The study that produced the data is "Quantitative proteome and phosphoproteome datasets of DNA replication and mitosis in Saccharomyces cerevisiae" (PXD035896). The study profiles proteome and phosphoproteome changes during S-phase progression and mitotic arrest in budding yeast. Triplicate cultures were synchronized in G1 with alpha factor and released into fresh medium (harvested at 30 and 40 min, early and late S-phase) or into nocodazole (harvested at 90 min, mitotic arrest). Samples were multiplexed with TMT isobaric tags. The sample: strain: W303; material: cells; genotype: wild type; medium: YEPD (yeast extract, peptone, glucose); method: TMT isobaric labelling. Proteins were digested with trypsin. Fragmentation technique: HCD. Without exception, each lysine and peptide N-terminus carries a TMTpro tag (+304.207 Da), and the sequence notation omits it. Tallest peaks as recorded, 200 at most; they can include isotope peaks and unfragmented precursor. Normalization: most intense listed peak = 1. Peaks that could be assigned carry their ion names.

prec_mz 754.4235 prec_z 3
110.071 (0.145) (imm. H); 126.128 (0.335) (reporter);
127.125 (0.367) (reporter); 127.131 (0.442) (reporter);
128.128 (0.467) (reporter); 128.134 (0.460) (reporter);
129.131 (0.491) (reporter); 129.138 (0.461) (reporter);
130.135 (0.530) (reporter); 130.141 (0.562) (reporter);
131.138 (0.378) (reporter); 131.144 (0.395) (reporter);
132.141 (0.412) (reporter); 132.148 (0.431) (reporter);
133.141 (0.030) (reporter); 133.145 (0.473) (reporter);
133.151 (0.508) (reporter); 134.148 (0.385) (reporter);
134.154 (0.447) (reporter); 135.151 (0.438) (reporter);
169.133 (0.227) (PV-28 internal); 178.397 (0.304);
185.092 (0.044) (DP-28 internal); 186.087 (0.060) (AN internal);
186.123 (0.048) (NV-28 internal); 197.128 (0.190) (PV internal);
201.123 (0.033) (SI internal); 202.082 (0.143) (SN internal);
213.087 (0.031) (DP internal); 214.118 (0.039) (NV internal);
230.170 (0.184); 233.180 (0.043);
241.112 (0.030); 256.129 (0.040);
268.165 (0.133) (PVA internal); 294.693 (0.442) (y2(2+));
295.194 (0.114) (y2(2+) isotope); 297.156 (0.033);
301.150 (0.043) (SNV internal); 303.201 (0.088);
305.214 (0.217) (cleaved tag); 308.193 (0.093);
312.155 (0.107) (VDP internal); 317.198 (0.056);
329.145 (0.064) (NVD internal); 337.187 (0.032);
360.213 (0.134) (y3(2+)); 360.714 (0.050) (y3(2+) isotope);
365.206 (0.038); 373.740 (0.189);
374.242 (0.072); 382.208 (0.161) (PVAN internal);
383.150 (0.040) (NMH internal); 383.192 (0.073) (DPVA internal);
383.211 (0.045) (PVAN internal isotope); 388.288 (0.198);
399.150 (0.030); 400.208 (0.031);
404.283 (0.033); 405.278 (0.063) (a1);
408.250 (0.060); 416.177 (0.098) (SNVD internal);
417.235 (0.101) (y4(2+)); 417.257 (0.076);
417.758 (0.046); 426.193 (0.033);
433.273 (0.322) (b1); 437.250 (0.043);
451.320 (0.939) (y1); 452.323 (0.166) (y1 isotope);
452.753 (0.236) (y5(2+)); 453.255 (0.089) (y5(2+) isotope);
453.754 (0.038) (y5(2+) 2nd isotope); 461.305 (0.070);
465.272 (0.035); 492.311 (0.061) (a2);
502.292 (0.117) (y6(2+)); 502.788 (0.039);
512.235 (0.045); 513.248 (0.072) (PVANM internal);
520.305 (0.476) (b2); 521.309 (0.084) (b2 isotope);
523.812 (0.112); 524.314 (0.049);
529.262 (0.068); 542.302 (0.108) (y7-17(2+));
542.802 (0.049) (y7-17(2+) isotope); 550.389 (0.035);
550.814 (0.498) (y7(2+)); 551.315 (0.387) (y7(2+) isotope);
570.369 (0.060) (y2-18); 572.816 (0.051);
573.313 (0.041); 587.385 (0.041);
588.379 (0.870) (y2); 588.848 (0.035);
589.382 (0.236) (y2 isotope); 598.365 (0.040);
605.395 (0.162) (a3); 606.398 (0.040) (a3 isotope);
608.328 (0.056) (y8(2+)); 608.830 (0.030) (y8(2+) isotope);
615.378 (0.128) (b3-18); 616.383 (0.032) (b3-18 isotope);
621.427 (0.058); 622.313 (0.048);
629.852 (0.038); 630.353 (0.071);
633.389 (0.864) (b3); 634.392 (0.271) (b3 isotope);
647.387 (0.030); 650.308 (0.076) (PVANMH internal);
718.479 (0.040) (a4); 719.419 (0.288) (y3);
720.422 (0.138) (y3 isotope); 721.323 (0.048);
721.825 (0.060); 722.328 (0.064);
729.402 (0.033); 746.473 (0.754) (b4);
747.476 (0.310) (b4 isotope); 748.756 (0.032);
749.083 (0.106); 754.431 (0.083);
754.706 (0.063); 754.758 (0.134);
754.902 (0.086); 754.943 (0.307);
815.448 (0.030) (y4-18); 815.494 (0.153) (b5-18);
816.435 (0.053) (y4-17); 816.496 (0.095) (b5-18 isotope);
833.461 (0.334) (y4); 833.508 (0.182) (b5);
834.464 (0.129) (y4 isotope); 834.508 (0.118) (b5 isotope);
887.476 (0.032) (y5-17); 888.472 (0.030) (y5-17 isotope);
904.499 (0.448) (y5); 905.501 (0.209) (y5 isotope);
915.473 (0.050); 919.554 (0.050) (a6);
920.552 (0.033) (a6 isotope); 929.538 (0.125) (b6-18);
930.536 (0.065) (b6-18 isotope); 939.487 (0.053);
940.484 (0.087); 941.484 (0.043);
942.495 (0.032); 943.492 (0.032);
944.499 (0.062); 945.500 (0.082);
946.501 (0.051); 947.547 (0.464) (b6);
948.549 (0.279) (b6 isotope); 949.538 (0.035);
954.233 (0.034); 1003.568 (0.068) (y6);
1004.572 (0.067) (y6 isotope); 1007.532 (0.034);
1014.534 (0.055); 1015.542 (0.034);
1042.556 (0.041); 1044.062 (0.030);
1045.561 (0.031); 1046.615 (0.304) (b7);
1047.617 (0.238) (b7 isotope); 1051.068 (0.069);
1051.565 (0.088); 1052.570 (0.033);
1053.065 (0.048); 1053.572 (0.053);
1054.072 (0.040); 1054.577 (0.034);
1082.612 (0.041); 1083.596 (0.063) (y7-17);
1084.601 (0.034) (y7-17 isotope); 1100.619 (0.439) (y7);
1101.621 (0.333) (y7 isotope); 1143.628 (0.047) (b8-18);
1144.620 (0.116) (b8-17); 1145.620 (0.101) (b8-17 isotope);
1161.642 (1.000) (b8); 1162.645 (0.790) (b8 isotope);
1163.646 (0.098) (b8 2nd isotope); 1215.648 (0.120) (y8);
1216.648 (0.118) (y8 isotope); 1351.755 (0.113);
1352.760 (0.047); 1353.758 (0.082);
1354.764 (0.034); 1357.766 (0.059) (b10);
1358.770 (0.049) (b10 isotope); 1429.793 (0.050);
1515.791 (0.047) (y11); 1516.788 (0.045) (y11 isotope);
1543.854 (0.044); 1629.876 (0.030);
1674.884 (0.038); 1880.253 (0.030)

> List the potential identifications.
QSILSNVDPVANMHK (0.99)

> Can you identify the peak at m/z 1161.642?
Ion: b8. m/z: 1161.642. Corresponds to the first 8 residues (QSILSNVD), charge 1+.

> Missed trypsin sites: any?
No site was missed.

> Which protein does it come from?
Protein MLF3 (MLF3, P32047), residues 328 to 342.